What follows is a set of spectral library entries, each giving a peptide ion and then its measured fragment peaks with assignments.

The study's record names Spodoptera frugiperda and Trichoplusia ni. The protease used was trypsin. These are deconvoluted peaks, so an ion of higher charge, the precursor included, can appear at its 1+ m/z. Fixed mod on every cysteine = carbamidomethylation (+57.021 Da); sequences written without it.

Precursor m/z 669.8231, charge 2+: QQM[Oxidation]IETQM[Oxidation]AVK
1320.628  12
1239.605  11
1192.629  39
1175.603  9
1082.524  7 [y9]
1018.524  17 [y9-CH4SO]
1011.455  11
1004.415  17 [b8-H2O]
954.527  19
947.459  5
940.416  21
935.487  18 [y8]
871.489  21 [y8-CH4SO]
857.380  17 [b7-H2O]
839.371  9
822.403  33 [y7]
804.391  9 [y7-H2O]
758.405  36 [y7-CH4SO]
740.392  11
711.312  7
693.360  27 [y6]
629.367  24
628.818  27
628.275  6 [b5-H2O]
592.313  7 [y5]
565.267  9
488.180  6
472.225  12
464.254  13 [y4]
455.196  7
448.184  5 [internal TQM[Oxidation]A]
408.224  9
404.160  5 [b3]
400.256  15 [y4-CH4SO]
391.199  7
387.133  100 [b3-NH3]
386.149  9 [b3-H2O]
370.106  21
323.134  15
317.218  19 [y3]
304.096  7
295.140  11
267.116  12
257.125  20 [b2]
246.181  21 [y2]
240.098  62 [b2-NH3]
239.114  28 [b2-H2O]
233.132  19
230.114  9 [internal TQ]
222.087  37
212.103  16 [internal TQ-H2O]
211.119  12
195.076  9
171.113  5 [internal AV]
169.134  7
166.053  10
147.113  53 [y1]
146.092  23
136.076  5
130.086  31 [y1-NH3]
129.102  35 [y1-H2O]
129.066  22
128.082  13
110.072  7
ID confidence: 99%

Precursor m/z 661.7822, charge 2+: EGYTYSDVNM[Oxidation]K
1034.509  4
973.424  6 [y8]
935.440  10
934.440  2
918.416  3
917.424  3
909.429  9 [y8-CH4SO]
894.407  2
872.379  10 [y7]
808.382  16 [y7-CH4SO]
807.383  5
806.380  3
709.317  17 [y6]
694.296  6
693.297  3
645.320  19 [y6-CH4SO]
628.293  3
622.286  5 [y5]
558.286  5 [y5-CH4SO]
550.228  5
533.270  3
507.259  7 [y4]
443.261  8 [y4-CH4SO]
433.171  12 [b4-H2O]
415.161  17
408.190  13 [y3]
405.175  2
391.163  6 [y3-NH3]
373.207  3
366.128  2 [internal YSD]
350.134  3 [b3]
348.120  2 [internal YSD-H2O]
344.192  10 [y3-CH4SO]
332.124  7 [b3-H2O]
327.166  5
322.139  4 [a3]
304.129  11
294.147  9 [y2]
287.134  7
265.118  11 [internal YT]
262.085  3 [internal NM[Oxidation]]
261.090  2
247.107  7 [internal YT-H2O]
244.093  4
237.123  19 [internal YT-CO]
230.150  4 [y2-CH4SO]
214.118  3 [internal VN]
193.097  4
192.102  3
187.071  11 [b2]
186.123  7 [internal VN-CO]
175.119  6
173.128  3
173.092  6
169.061  9 [b2-H2O]
159.076  3 [a2]
147.113  7 [y1]
145.097  6
141.066  3
136.076  100 [imm(Y)]
130.086  5 [y1-NH3]
129.102  12 [y1-H2O]
119.049  2
110.071  4
ID confidence: 99%